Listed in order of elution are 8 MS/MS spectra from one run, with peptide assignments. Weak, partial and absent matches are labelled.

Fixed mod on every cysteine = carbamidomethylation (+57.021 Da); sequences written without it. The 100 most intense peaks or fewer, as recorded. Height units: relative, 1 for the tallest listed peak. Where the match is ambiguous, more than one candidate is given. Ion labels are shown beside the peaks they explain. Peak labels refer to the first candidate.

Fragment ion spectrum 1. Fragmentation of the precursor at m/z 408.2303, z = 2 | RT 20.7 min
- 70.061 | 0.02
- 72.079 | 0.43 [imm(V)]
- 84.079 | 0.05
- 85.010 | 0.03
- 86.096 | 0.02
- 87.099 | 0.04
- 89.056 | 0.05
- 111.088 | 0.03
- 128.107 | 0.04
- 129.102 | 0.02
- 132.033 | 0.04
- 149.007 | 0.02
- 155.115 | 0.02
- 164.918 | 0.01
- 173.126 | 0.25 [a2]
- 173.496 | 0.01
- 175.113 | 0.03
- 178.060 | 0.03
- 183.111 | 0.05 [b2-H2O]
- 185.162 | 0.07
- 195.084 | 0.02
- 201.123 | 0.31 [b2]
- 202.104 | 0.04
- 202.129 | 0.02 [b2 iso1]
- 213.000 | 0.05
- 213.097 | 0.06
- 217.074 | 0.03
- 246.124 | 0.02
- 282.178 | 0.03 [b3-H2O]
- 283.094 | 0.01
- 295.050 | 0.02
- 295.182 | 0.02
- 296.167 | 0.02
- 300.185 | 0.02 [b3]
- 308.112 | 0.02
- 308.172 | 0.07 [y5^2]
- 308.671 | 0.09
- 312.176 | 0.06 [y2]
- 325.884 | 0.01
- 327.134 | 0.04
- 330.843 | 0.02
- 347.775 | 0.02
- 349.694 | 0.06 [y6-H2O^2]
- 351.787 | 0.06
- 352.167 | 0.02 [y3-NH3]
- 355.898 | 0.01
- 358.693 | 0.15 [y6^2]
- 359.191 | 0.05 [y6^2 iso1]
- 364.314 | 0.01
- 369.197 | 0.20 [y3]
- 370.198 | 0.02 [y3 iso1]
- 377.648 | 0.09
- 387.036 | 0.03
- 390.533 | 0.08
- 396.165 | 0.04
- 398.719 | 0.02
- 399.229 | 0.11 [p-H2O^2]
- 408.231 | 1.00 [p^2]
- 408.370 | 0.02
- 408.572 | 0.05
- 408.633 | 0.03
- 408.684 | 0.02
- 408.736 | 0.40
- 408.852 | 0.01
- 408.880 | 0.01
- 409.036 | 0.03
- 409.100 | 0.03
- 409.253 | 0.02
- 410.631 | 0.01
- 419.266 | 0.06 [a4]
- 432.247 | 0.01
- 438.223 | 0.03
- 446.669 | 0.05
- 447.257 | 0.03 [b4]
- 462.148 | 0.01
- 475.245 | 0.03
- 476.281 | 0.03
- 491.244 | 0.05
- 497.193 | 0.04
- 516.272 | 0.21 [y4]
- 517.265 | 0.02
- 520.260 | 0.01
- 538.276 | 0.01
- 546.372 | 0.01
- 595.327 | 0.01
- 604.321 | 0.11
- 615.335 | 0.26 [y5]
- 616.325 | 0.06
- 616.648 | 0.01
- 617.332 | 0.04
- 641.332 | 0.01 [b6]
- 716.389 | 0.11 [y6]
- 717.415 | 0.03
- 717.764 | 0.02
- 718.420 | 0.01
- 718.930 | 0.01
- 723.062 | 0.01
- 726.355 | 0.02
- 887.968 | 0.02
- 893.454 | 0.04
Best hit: VTVFGHR - 99%
PTMs: none
Theoretical neutral mass: 814.4450 Da
Protein: Glyceraldehyde-3-phosphate dehydrogenase (L484_006727, W9RTC6)
Location: 79-85
Residues whose order the peaks leave open: none

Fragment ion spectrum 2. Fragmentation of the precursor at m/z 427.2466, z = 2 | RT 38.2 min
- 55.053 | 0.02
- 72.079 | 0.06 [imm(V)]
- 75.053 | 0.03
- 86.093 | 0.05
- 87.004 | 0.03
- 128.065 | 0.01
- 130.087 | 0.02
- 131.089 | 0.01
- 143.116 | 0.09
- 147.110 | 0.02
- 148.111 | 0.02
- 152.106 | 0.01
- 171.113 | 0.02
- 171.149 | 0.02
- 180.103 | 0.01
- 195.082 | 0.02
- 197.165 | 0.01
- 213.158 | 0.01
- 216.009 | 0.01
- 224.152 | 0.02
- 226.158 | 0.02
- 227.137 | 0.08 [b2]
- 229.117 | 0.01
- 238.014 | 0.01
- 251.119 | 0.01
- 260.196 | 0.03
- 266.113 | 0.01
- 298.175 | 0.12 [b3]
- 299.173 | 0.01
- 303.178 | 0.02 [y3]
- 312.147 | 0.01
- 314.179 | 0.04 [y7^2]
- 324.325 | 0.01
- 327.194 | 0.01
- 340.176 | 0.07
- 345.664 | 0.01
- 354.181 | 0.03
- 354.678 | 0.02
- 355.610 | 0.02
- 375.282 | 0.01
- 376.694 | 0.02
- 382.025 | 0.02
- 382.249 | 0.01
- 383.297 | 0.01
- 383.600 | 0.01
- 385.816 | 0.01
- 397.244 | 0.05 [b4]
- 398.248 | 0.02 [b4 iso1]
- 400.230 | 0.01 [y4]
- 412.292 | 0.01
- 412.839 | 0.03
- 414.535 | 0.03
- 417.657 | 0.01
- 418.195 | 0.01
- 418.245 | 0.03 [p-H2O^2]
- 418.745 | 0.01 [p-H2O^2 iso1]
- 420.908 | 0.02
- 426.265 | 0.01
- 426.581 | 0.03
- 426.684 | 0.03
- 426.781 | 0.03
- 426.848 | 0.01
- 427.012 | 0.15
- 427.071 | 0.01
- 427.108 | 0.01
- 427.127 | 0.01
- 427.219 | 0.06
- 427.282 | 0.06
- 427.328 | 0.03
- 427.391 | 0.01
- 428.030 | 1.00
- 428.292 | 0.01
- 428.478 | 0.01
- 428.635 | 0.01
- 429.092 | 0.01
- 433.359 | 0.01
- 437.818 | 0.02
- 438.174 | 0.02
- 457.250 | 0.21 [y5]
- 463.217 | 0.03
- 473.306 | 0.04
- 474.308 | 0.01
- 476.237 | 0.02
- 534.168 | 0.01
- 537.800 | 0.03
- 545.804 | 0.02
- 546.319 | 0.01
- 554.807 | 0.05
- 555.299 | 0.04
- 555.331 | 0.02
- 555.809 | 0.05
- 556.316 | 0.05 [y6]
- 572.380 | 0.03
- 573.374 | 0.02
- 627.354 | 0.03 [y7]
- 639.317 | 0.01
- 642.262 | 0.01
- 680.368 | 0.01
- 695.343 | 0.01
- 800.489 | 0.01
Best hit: [Formyl]-VVAVGPGAR - 85%
PTMs: formylation on the N-terminus
Theoretical neutral mass: 852.4818 Da
Protein: Protein groES (L484_010016, W9QG08)
Location: 42-50
Residues whose order the peaks leave open: V1-V2, G7-R9

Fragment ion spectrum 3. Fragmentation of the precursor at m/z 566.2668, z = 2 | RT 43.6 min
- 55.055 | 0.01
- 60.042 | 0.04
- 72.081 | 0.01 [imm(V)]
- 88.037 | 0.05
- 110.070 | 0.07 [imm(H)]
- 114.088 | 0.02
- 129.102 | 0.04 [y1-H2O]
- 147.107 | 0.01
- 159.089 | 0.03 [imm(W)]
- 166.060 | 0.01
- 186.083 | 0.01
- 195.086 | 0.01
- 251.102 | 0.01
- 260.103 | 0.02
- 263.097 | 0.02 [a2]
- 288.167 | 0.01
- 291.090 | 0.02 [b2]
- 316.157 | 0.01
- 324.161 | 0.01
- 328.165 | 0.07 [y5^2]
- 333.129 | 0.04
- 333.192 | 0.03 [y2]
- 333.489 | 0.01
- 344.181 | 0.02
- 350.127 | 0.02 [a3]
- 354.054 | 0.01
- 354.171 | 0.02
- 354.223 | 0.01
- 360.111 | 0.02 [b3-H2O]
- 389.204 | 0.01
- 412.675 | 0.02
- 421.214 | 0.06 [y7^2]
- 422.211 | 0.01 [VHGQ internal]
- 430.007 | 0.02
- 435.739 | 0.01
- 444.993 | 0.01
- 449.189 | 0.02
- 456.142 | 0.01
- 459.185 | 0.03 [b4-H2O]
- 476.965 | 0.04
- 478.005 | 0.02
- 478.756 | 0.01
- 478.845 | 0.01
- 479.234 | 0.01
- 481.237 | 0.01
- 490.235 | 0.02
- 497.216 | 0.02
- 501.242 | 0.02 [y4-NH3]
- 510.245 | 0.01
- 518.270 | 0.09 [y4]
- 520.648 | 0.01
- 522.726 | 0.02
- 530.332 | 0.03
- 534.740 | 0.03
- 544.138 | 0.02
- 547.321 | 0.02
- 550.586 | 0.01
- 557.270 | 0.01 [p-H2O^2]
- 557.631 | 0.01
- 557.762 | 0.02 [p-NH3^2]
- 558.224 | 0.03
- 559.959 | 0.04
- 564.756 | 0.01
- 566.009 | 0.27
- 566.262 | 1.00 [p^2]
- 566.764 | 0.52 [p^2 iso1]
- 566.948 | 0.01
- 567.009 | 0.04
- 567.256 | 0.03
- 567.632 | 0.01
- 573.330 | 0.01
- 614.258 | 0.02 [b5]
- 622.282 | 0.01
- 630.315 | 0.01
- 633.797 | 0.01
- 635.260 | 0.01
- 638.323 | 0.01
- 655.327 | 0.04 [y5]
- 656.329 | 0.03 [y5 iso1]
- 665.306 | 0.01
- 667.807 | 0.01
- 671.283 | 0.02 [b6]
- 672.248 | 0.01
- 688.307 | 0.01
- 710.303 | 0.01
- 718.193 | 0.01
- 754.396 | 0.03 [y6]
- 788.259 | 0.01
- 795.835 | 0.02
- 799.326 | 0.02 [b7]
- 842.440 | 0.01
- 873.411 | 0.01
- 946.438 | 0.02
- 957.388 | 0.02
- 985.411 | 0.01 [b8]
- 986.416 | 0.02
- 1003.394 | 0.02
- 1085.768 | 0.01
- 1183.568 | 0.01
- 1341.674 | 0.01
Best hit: [Formyl]-FDSVHGQWK - 85%
PTMs: formylation on the N-terminus
Theoretical neutral mass: 1130.5145 Da
Protein: Glyceraldehyde-3-phosphate dehydrogenase (L484_006727, W9RTC6)
Location: 52-60
Residues whose order the peaks leave open: F1-D2

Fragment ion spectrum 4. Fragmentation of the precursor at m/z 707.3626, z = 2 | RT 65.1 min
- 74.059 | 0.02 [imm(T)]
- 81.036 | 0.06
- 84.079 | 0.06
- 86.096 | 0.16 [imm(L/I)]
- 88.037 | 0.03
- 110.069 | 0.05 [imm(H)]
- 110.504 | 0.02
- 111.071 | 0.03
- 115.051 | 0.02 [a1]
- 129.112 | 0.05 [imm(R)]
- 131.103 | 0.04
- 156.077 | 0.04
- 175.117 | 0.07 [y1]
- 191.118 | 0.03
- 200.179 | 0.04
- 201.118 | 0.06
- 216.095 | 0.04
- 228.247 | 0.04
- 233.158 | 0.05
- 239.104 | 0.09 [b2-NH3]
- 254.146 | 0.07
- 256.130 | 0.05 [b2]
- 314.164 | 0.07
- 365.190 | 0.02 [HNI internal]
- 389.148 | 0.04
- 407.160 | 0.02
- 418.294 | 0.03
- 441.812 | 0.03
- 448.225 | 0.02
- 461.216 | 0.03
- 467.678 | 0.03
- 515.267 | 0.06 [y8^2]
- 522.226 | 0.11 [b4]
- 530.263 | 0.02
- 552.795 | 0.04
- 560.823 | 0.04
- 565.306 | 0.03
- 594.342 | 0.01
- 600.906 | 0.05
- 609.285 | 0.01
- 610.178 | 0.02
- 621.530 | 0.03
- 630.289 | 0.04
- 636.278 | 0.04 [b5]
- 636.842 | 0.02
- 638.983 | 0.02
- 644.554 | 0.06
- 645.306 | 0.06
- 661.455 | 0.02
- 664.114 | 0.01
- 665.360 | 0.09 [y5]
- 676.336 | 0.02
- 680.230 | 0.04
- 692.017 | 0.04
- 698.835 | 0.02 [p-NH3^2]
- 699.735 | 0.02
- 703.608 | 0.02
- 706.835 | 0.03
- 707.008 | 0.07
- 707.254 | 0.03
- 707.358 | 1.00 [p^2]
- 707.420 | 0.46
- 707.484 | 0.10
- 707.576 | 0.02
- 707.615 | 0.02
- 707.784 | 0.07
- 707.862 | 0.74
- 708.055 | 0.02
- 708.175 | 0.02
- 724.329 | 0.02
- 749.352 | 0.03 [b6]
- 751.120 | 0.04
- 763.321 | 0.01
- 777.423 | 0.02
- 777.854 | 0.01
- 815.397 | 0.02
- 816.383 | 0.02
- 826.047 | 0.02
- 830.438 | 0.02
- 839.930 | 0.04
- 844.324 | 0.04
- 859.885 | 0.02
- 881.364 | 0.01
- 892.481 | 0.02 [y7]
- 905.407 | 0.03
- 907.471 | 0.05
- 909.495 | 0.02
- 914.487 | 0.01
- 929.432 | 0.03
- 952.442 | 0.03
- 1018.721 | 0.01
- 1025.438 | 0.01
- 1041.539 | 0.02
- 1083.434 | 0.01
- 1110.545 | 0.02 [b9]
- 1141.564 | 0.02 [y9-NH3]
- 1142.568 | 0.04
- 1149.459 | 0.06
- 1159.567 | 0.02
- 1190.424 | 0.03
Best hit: [Formyl]-NLEHNITIFER - 55%

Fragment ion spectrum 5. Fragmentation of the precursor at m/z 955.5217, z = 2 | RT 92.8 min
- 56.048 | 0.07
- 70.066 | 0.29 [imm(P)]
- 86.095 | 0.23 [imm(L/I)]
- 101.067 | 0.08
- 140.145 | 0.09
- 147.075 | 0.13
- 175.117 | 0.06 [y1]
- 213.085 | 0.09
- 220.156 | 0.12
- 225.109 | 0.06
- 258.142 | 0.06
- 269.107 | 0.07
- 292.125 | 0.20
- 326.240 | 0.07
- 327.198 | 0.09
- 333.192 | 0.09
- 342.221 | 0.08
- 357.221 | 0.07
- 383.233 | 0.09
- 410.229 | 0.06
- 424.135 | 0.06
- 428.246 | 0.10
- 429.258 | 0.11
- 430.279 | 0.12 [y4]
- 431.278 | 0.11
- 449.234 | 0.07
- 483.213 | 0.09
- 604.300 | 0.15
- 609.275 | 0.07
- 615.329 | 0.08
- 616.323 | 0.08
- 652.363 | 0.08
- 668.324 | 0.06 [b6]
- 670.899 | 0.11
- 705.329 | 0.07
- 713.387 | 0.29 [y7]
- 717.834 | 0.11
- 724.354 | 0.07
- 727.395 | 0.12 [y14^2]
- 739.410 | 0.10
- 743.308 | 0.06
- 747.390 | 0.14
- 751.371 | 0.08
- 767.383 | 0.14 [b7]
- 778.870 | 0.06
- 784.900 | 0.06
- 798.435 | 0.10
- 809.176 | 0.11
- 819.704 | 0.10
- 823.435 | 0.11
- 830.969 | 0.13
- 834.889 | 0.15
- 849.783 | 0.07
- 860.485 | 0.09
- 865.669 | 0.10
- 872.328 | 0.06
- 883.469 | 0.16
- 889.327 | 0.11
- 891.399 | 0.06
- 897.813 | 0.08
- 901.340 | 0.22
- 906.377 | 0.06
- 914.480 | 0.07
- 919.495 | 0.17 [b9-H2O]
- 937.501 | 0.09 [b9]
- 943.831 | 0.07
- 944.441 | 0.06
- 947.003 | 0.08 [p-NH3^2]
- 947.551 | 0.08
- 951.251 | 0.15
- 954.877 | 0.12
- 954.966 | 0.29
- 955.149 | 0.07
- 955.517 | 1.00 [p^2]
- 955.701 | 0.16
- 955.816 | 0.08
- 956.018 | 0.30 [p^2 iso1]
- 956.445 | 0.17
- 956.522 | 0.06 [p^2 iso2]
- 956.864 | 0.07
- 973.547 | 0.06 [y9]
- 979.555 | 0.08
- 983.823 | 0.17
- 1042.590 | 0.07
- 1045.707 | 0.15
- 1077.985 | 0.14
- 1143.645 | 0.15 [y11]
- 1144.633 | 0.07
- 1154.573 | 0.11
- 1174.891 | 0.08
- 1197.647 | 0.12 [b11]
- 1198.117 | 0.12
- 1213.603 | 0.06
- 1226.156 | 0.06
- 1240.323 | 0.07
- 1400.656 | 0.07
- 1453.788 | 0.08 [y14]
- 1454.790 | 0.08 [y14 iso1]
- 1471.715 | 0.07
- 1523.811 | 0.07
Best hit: LLDDPNVGLLFPADAIAR - 70%

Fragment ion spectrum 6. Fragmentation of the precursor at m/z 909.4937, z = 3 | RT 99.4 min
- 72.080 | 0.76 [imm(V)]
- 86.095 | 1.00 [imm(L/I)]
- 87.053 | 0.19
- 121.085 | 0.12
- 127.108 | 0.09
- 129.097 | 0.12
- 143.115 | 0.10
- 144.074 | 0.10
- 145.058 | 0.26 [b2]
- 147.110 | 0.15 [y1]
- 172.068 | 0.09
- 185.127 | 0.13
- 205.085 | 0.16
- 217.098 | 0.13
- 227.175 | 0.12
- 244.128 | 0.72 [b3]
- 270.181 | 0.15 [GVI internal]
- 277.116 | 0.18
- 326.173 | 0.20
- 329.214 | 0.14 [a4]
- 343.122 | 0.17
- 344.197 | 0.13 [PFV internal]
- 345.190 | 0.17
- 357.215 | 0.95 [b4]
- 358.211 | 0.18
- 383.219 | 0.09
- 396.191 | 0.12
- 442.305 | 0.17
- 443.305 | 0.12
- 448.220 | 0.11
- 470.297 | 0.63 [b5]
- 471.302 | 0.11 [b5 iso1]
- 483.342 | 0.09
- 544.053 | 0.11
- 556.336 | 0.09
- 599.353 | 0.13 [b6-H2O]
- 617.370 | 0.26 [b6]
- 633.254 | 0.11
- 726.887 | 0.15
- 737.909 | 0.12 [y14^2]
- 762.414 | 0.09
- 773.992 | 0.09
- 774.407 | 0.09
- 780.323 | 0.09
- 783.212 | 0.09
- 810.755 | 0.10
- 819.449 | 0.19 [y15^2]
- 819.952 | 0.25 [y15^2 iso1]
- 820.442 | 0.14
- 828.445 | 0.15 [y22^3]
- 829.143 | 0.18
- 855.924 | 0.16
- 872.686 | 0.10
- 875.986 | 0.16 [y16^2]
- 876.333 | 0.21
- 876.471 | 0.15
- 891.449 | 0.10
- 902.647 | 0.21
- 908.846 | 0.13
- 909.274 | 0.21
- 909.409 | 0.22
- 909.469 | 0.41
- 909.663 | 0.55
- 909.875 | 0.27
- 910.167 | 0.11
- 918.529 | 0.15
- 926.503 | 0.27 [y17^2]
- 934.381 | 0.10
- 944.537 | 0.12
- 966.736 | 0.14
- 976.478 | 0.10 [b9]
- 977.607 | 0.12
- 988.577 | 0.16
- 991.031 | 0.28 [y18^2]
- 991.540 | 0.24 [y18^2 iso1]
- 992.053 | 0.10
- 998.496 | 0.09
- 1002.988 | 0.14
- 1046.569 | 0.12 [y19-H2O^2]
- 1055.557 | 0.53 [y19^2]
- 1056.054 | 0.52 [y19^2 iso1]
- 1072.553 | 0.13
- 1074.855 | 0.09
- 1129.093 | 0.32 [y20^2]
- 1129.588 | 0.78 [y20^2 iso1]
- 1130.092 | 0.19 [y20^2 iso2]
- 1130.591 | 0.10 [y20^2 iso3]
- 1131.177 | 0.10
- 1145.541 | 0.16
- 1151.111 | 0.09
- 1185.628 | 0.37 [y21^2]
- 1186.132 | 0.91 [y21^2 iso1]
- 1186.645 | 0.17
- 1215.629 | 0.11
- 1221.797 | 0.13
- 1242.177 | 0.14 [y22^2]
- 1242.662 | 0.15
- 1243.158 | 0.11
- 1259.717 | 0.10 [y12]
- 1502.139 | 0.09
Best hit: SGVILFEETLYQSTAAGKPFVEVLK - 90%
PTMs: none
Theoretical neutral mass: 2725.4578 Da
Residues whose order the peaks leave open: S1-G2, Q12-S13, T14-L24

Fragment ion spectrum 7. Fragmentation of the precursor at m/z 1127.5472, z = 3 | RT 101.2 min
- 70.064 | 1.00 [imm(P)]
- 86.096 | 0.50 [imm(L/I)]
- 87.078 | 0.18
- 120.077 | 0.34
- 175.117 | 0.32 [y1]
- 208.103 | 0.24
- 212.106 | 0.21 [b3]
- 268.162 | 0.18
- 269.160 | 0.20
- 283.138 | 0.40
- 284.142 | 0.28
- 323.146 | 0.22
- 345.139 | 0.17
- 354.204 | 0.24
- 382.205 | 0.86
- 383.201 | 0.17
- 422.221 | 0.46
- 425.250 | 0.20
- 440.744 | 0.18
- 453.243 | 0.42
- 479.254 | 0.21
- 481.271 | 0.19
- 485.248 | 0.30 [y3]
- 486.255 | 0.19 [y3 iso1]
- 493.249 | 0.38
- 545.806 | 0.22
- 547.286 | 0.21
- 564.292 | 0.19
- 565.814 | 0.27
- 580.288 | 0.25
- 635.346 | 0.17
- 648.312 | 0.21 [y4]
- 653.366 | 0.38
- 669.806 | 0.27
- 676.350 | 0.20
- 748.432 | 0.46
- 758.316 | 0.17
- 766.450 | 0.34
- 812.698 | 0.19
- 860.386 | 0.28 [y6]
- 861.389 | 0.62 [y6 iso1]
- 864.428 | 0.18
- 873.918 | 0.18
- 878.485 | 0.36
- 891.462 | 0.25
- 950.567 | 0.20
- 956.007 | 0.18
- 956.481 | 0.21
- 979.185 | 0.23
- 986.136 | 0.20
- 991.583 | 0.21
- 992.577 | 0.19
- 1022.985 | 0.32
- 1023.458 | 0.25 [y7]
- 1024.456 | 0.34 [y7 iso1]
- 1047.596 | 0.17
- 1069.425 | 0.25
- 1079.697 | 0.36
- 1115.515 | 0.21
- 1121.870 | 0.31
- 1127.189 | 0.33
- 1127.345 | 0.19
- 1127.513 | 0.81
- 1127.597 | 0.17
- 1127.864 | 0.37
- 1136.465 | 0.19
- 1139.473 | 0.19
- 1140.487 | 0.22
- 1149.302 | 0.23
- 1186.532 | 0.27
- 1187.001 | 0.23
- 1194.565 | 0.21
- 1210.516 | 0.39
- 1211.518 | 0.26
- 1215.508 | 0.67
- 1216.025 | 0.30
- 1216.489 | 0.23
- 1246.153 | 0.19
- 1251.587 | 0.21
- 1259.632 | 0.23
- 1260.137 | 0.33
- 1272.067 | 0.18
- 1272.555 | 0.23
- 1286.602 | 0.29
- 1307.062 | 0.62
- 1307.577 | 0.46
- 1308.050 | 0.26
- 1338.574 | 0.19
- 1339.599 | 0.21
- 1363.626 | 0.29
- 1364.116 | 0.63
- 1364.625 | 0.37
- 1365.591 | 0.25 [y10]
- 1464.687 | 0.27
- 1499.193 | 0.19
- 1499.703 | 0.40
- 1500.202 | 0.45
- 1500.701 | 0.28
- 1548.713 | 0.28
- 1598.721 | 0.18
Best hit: GGPGVASILAIGTANPDNFFNQVDYPDYYFR at M+2 - 55%

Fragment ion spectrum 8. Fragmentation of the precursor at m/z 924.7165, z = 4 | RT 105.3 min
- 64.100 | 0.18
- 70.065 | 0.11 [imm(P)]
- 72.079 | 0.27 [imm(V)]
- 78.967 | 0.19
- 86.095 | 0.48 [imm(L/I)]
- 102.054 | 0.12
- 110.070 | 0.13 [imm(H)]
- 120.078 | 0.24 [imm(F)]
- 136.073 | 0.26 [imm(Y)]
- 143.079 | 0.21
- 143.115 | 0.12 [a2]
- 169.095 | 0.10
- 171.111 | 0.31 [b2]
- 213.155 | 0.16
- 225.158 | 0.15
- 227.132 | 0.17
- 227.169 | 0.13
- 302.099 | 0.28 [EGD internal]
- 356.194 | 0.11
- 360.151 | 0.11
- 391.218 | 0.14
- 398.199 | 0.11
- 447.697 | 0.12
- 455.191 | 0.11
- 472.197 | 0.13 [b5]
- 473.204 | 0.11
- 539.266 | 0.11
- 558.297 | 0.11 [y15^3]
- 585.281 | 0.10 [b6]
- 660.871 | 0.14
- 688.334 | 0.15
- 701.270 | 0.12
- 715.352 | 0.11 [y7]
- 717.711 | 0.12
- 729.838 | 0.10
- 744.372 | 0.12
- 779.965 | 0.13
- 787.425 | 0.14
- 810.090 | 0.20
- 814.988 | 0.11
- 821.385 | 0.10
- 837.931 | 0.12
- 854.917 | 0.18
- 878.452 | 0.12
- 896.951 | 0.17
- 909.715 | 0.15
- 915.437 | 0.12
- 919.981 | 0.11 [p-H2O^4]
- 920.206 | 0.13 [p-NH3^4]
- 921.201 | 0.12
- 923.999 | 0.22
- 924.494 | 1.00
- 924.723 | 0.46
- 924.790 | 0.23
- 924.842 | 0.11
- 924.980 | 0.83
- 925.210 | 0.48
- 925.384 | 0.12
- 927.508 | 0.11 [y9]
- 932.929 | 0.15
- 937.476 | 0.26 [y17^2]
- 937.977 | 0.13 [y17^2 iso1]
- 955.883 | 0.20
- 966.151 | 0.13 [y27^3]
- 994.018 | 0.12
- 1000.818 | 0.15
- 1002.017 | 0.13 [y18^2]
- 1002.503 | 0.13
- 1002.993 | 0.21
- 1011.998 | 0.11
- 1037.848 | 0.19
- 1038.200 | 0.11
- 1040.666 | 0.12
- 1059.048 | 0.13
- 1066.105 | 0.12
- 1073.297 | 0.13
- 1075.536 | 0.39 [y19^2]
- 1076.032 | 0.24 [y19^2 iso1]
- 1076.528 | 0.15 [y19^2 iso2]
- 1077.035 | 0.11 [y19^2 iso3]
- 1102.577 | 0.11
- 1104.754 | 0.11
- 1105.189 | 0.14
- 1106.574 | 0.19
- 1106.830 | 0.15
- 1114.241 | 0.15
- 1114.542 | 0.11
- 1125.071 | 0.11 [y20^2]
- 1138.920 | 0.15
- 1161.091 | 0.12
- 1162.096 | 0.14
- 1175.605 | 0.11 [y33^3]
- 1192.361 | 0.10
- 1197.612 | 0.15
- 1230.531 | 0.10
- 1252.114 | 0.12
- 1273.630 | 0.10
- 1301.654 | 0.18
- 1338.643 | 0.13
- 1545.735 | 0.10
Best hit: IGEGDLLTGGDLYAAVFENSLMQHHVVLPPDAMGK at M+1 - 85%
PTMs: none
Theoretical neutral mass: 3693.8171 Da
Protein: V-type proton ATPase catalytic subunit A (L484_003800, W9S238)
Location: 143-177
Residues whose order the peaks leave open: I1-G2, E3-D5, L7-T8, G9-A15, N19-S20, L21-V26, V27-L28, P29-K35

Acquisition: Sampled organism(s): Morus alba. Sample details: material: suspension culture cells; extract: total protein, phenol extraction, tryptic digest; time: 48 h. The digestion used trypsin. Acquired on 6550 iFunnel Q-TOF LC/MS with CID.